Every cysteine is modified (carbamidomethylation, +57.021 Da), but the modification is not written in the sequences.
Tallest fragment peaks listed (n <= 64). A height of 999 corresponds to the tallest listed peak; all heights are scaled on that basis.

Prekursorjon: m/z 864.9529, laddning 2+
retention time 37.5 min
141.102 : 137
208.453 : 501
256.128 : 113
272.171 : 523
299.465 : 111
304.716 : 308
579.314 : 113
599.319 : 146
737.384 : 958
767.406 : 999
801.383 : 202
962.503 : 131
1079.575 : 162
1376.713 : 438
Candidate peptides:
#1 APSPPEAALQPAPTEPR (0.90)
Monoisotopic mass: 1727.8842 Da | Precursor mass error: +4.0 ppm | Intensity explained: 77% | Cleavages seen: 6 of 16 | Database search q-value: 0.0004 | Taxon: Homo sapiens | Neutral mass: 1727.891 Da | Residues the ladder does not order: A1-S3, P5-A7, A8-Q10, P11-A12, P13-E15, P16-R17
Annotated peaks: 141.10 a2, 256.13 b3, 272.17 y2, 579.31 int(PPEAAL), 599.32 y5, 737.38 y14++, 767.41 y7, 962.50 b10, 1079.58 y10, 1376.71 y13

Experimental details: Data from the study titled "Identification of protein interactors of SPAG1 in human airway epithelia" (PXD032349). The sample material stems from Homo sapiens. Proteolysis was carried out with trypsin. Acquisition details: instrument Q Exactive HF, fragmentation HCD.